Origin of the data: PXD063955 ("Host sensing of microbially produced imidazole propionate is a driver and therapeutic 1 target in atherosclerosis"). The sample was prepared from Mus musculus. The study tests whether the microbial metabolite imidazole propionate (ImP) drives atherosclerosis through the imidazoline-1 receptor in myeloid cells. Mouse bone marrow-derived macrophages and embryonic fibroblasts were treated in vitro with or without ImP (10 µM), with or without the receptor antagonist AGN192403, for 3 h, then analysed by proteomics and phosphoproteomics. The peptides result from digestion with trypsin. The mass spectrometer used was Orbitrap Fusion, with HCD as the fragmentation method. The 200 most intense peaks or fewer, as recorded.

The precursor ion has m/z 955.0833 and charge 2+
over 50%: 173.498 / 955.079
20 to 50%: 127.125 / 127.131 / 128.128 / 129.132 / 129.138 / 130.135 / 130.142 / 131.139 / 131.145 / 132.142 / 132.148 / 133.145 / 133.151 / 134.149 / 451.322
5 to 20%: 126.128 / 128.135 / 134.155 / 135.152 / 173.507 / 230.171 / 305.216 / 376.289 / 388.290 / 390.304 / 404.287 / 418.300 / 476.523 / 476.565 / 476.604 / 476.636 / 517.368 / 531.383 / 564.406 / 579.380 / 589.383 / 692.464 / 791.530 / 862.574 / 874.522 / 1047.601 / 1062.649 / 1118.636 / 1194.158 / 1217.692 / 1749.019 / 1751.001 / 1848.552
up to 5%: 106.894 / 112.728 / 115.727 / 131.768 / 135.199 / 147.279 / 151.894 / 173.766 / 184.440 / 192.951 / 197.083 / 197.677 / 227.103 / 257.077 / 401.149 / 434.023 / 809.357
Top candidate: [TMTpro]-LITNTAEAVLQK[TMTpro] (almost certain, 99%)
PTMs: a TMTpro tag on the N-terminus and a TMTpro tag on K12
Monoisotopic mass: 1908.1541 Da
Error: -1.1 ppm
Cleavages seen: 8 of 11
Protein match: ATPase family AAA domain-containing protein 2 (Atad2, G3X963)
Position in protein: 174-185
Protein's organism: Mus musculus
Stretches of unproven order: T3-T5, A6-E7
Fragment ions:
126.128: tag reporter
127.125: tag reporter
127.131: tag reporter
128.128: tag reporter
128.135: tag reporter
129.132: tag reporter
129.138: tag reporter
130.135: tag reporter
130.142: tag reporter
131.139: tag reporter
131.145: tag reporter
132.142: tag reporter
132.148: tag reporter
133.145: tag reporter
133.151: tag reporter
134.149: tag reporter
134.155: tag reporter
135.152: tag reporter
305.216: intact tag
390.304: a1
418.300: b1
451.322: y1
531.383: b2
579.380: y2
692.464: y3
791.530: y4
862.574: y5
955.079: prec++
1047.601: b7
1062.649: y7
1118.636: b8